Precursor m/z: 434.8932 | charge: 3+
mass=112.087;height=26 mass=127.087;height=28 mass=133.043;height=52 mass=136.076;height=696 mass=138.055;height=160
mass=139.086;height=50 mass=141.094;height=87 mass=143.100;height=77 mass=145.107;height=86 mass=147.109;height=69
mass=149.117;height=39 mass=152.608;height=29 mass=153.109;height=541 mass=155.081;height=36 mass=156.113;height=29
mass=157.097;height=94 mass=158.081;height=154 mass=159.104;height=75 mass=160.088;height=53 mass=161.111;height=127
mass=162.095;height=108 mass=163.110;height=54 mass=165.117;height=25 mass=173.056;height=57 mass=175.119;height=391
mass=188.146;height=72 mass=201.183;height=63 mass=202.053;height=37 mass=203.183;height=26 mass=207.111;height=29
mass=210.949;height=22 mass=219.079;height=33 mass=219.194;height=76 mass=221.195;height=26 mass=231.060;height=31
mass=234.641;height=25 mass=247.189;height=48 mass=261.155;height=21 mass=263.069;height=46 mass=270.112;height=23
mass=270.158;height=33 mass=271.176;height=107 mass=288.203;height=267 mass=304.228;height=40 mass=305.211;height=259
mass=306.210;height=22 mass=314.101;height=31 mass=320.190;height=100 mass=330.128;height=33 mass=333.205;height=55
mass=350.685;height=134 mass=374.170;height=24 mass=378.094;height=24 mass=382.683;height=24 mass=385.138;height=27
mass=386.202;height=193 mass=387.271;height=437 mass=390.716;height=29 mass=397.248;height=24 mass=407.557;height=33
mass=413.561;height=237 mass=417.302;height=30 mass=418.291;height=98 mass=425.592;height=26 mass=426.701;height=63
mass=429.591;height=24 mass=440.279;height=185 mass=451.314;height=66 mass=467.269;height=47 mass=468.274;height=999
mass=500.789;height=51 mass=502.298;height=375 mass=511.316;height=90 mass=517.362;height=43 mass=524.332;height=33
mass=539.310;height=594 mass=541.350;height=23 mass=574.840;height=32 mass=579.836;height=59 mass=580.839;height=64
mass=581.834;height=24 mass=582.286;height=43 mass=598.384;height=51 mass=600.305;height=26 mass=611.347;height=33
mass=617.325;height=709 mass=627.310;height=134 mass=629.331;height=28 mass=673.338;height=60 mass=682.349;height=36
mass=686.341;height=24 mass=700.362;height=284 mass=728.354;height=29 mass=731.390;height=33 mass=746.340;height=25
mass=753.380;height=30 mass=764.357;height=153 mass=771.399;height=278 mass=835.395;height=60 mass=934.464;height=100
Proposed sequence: (+304.21)-YAM(+15.99)DDVLR
Assignment confidence: 99%
Other contenders: none in contention
Modified residues: an iTRAQ 8-plex tag on the N-terminus and oxidation on M3 | Monoisotopic mass: 1301.6592 Da | Mass error: -1.1 ppm | Explained intensity: 60% | Bond coverage: 7 of 7 | Protein's organism: Phaeodactylum tricornutum | Neutral mass: 1301.658 Da
Fragment assignments: 112.087 imm. R-NH3, 136.076 imm. Y, 175.119 y1, 219.079 int. AM(+15.99), 231.060 int. DD, 263.069 int. M(+15.99)D, 271.176 y2-NH3, 288.203 y2, 305.211 whole tag, 330.128 int. DDV, 350.685 y6-CH4SO 2+, 374.170 y6-NH3 2+, 378.094 int. M(+15.99)DD, 382.683 y6 2+, 387.271 y3, 413.561 precursor-CH4SO 3+, 440.279 a1, 468.274 b1, 502.298 y4, 511.316 a2, 539.310 b2, 600.305 y5-NH3, 617.325 y5, 686.341 b3, 700.362 y6-CH4SO, 746.340 y6-H2O, 764.357 y6, 771.399 y7-CH4SO, 835.395 y7

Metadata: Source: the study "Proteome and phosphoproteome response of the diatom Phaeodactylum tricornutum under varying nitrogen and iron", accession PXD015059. Biological source: Phaeodactylum tricornutum. Sample details: material: cells. Protease used: trypsin. Recorded on LTQ Orbitrap Velos.